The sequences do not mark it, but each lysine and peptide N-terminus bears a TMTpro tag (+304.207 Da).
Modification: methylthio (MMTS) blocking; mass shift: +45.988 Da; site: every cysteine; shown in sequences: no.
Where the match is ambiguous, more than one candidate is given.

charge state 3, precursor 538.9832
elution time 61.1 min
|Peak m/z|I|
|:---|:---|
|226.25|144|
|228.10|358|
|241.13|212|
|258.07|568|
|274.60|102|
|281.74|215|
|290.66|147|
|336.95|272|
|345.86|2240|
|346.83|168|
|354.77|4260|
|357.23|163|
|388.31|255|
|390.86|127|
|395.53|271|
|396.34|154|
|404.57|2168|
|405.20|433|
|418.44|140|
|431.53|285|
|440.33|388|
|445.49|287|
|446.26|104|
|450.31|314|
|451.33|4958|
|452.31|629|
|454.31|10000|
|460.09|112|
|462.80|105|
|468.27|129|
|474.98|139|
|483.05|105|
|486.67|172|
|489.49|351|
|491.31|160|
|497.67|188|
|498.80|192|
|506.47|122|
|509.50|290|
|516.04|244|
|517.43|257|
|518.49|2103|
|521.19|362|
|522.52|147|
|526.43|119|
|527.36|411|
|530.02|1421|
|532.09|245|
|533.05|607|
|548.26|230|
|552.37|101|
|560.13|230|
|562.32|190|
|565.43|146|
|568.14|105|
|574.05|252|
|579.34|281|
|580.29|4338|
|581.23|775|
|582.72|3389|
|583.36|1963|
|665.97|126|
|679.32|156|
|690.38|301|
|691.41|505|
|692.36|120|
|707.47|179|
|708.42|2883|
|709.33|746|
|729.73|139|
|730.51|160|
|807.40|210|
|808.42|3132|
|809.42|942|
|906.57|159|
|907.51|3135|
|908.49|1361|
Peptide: LFNEVQEK
Estimated probability: 99%
Modifications: only the fixed ones
Calculated monoisotopic mass: 1613.9274 Da
Mass error: +0.2 ppm
Matched intensity: 72%
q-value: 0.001
Protein's organism: Homo sapiens
Precursor neutral mass: 1613.928 Da
Order not shown by the fragments: L1-E4
Fragment ions:
y3^2: 354.77
y4^2 or b4^2: 404.57
y1: 451.33
y1 isotope: 452.31
b5^2: 454.31
b6^2: 518.49
y2: 580.29
y2 isotope: 581.23
b7^2: 582.72
y3-H2O: 690.38
y3-NH3: 691.41
y3-NH3 isotope: 692.36
y3: 708.42
y3 isotope: 709.33
y4: 807.40
b4: 808.42
b4 isotope: 809.42
b5: 907.51
b5 isotope: 908.49

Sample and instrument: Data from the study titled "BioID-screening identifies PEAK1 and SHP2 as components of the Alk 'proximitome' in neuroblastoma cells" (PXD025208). The sample is from Homo sapiens. Experimental condition: strain: neuroblastoma cell line expressing inducible ALK-BirA*; material: cells; extract: streptavidin pull-down of biotinylated proteins. The protease used was trypsin. MS2 spectra: CID, acquired on Orbitrap Fusion Lumos. Fragment masses are of low resolution, good to about 0.5 m/z.